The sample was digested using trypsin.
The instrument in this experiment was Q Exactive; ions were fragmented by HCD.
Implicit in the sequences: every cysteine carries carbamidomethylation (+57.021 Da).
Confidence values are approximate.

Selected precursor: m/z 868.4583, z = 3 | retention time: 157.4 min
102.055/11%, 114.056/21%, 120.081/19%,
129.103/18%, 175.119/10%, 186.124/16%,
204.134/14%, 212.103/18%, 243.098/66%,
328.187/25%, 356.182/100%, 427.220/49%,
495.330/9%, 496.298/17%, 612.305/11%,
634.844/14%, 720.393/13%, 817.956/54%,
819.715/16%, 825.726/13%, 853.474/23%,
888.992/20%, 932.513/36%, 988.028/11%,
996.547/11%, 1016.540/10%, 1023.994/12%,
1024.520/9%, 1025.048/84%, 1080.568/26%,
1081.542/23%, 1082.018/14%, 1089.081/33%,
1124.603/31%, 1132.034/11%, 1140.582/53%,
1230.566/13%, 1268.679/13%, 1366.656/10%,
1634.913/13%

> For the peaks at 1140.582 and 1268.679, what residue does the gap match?
A residue mass of 128.095, that of lysine (K), matches the observed gap of 128.097.

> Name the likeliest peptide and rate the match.
(ac)-AELAQGQSAAPVGIKPEGFVDALHR
Assignment confidence: very strong, 99%

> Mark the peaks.
b3+ (356.182) | y20++ (1025.048) | b2+ (243.098) | y15++ (817.956) | y10+ (1140.582) | b4+ (427.220) | y18++ (932.513) | y21++ (1089.081) | y22++ (1124.603) | y21-NH3++ (1080.568) | a3+ (328.187) | b22-NH3++ (1081.542) | y16++ (853.474) | b1+ (114.056) | y17++ (888.992) | imm(F) (120.081) | y4+ (496.298) | y11++ (634.844) | y11+ (1268.679) | y15+ (1634.913) | b6+ (612.305) | b20-H2O++ (988.028) | imm(E) (102.055) | y19++ (996.547) | y1+ (175.119) | y20-NH3++ (1016.540) | PVGIK internal (495.330)

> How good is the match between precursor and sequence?
Taking 868.4574 as the calculated m/z, the error equals +1.0 ppm.

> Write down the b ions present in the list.
b1, b2, b3, b4 and b6.